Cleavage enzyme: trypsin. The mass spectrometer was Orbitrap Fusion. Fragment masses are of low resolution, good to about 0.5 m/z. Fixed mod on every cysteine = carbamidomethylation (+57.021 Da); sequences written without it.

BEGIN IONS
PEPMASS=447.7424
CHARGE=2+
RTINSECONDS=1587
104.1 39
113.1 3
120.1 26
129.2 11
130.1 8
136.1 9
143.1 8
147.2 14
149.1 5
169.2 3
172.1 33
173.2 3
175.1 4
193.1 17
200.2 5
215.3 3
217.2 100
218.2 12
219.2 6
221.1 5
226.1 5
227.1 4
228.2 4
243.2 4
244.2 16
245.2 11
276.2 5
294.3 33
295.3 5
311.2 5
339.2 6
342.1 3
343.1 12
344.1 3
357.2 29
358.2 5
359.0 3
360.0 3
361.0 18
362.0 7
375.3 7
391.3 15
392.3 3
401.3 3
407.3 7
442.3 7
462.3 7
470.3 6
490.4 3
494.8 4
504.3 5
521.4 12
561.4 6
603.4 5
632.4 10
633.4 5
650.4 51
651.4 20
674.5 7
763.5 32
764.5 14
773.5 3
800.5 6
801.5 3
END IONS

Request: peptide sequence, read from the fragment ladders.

The neutral mass is 893.470 Da for the 2+ precursor at m/z 447.7424.

Take water plus a proton (19.018) as the start and read the y series from the C-terminus:
y1 147.2: +128.2 = K/Q
y2 294.3: +147.1 = F
y3 407.3: +113.0 = L/I
y4 521.4: +114.1 = N
y5 650.4: +129.0 = E
y6 763.5: +113.1 = L/I
Whole peptide (MH+) minus the last y ion: 131.0 = M

For the matched peptide, MIENIFK, the calculated mass is 893.468 Da. The steps do not tell L from I or K from Q, so the letters chosen there are not shown by the ladders.

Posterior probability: 99%
Assigned peaks: a2 217.2 | y5 650.4 | y2 294.3 | y6 763.5 | b3-NH3 357.2 | imm(F) 120.1 | y5 isotope 651.4 | y1 147.2 | y6 isotope 764.5 | y4 521.4 | y1-H2O 129.2 | b2 245.2 | y5-H2O 632.4 | y3 407.3 | b4-H2O 470.3 | b3-NH3 isotope 358.2 | y2-H2O 276.2